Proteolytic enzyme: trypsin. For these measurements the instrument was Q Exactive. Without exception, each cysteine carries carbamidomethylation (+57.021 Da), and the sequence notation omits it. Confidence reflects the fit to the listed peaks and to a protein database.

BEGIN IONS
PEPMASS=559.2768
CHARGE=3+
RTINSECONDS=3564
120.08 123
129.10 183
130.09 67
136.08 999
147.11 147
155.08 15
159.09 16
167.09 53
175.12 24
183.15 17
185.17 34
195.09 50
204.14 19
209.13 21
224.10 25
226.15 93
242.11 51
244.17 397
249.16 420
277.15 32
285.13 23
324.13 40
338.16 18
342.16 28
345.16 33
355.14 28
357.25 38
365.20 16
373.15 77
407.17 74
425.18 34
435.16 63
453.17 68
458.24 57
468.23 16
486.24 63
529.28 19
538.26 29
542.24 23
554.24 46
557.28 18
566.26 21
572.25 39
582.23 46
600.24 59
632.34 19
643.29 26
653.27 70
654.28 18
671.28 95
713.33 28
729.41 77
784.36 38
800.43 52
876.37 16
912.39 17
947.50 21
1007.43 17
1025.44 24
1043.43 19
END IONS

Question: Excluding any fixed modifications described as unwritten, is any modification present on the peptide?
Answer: No, none.

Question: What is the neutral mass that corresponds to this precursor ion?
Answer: Using (m/z − 1.00728) × 3, the mass is 1674.809 Da.

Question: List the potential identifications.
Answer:
* YIEEGHFAPGSMLPK - secure, 99%

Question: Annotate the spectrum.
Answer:
  136.08 immonium Y
  249.16 a2
  244.17 y2
  129.10 y1-H2O
  147.11 y1
  120.08 immonium F
  226.15 y2-H2O
  373.15 internal-PGSM
  453.17 internal-EEGH
  130.09 y1-NH3
  486.24 internal-PGSML
  167.09 internal-GH-CO
  800.43 y8
  242.11 internal-PGS
  195.09 internal-GH
  324.13 internal-EGH
  357.25 y3
  277.15 b2
  342.16 internal-GHF
  224.10 internal-PGS-H2O
  285.13 internal-HF
  947.50 y9
  632.34 y6
  365.20 y7^2
  155.08 internal-PG

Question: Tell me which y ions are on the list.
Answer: y1, y2, y3, y6, y7, y8 and y9.

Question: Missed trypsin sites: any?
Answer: No missed sites.

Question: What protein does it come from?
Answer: Carbamate kinase (arcC, Q73JT3), residues 258 to 272.